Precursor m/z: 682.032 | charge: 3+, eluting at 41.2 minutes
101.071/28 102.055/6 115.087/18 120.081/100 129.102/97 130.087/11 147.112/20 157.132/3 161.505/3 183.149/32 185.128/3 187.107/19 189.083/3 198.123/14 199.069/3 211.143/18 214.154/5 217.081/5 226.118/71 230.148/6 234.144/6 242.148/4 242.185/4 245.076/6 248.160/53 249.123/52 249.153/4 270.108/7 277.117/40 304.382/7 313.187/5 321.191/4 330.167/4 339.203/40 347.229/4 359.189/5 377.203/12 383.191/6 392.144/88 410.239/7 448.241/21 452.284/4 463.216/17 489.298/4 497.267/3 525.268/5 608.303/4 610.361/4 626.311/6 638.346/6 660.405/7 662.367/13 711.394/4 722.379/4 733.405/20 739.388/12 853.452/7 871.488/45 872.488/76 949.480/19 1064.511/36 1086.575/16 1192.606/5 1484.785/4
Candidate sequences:
1) LPQLASELKDSEATLAETK	confident
Mods: none; Backbone bonds with an ion: 14 of 18; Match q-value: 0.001; From protein: Uncharacterized protein (PCOR1329_LOCUS33872, A0ABN9SYR4); Location: 110-128; Neutral mass: 2043.074 Da; Residues the ladder does not order: L1-P2, A5-S6, S11-E12, T14-L15
Explained peaks:
129.10  y1-H2O
248.16  y2
339.20  b3
1064.51  y10
183.15  a2
101.07  imm(Q)
448.24  y4
733.41  y7
147.11  y1
949.48  y9
211.14  b2
662.37  y6
739.39  b7
377.20  y3
130.09  y1-NH3
410.24  PQLA internal
853.45  y16++
102.06  imm(E)
626.31  PQLASE internal
230.15  y2-H2O
1192.61  y11
359.19  y3-H2O
313.19  QLA internal
610.36  b6
722.38  b7-NH3
452.28  b4
330.17  SEL internal
321.19  b3-H2O

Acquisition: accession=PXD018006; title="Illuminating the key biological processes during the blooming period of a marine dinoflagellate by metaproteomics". The sample is from Prorocentrum donghaiense. Sample conditions: material: cells (field phytoplankton); setting: coastal sea, dinoflagellate bloom area; extract: tryptic peptides, high-pH reversed-phase fraction. Digest: trypsin. Fragment spectra were generated by HCD and measured on Q Exactive HF.